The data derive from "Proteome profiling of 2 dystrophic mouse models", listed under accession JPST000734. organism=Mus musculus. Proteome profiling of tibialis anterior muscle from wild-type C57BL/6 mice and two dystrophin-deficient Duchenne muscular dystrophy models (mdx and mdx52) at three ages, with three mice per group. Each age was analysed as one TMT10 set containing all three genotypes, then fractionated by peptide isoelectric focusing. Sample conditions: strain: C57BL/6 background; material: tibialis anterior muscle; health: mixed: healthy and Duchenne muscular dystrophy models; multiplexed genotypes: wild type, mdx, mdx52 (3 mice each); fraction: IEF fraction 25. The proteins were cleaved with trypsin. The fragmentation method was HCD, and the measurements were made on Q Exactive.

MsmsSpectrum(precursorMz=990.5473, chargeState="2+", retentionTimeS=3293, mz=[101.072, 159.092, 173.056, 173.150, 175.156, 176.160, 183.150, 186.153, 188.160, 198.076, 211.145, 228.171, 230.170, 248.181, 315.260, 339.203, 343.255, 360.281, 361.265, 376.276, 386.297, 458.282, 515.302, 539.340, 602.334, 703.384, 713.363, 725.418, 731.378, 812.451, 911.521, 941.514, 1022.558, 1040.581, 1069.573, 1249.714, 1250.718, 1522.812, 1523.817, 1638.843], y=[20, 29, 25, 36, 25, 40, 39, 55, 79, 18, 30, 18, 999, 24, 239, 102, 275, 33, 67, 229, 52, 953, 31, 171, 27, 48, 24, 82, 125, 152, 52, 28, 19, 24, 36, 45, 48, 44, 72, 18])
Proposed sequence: (+229.16)-IN(+0.98)GSEPLQVSWYK(+229.16)
Probability correct: 99%
Alternative assignments: none
Modifications: a TMT 6/10/11-plex tag on the N-terminus, deamidation on N2 and a TMT 6/10/11-plex tag on K13
Elemental formula: C86[13C]8H144N18[15N]2O26
Calculated mass: 1979.0770 Da
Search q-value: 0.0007
Protein match: Titin (Ttn, A2ASS6)
Protein's organism: Mus musculus
Residues the ladder does not order: P6-L7
Marked peaks: 376.276 (y1) | 539.340 (y2) | 725.418 (y3) | 812.451 (y4) | 911.521 (y5) | 1249.714 (y8) | 1522.812 (y11) | 343.255 (b1) | 458.282 (b2) | 515.302 (b3) | 602.334 (b4) | 731.378 (b5) | 941.514 (b7) | 1069.573 (b8) | 1022.558 (y6-NH3) | 713.363 (b5-H2O) | 315.260 (a1) | 703.384 (a5) | 173.056 (N(+0.98)G internal) | 183.150 (PL-CO internal) | 211.145 (PL internal) | 339.203 (PLQ internal) | 101.072 (immonium Q) | 159.092 (immonium W) | 230.170 (intact tag) | 1250.718 (y8 M+1) | 1523.817 (y11 M+1)